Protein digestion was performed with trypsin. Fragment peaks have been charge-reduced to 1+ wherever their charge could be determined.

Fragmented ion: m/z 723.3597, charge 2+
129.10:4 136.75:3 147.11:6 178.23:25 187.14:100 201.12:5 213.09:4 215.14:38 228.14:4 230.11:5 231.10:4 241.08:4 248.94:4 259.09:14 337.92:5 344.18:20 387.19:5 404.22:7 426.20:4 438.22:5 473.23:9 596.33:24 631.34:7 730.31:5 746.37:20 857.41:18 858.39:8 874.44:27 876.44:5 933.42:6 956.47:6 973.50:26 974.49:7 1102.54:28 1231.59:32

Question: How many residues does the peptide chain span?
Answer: Its length is 12 residues.

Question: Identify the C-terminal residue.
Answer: That is lysine (K).

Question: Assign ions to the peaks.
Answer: 147.11 (y1), 404.22 (y3), 631.34 (y5), 746.37 (y6), 874.44 (y7), 973.50 (y8), 1102.54 (y9), 1231.59 (y10), 215.14 (b2), 344.18 (b3), 473.23 (b4), 129.10 (y1-H2O), 387.19 (y3-NH3), 857.41 (y7-NH3), 956.47 (y8-NH3), 187.14 (a2), 228.14 (internal VQ), 231.10 (internal EE-CO), 241.08 (internal EE-H2O), 259.09 (internal EE)

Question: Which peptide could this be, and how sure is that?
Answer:
* TLEEVQDNIQEK (prob. 0.99)

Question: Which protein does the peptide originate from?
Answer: Facilitated trehalose transporter Tret1-like (LOC113492048, A0A7E5VA28, Trichoplusia ni), residues 446 to 457.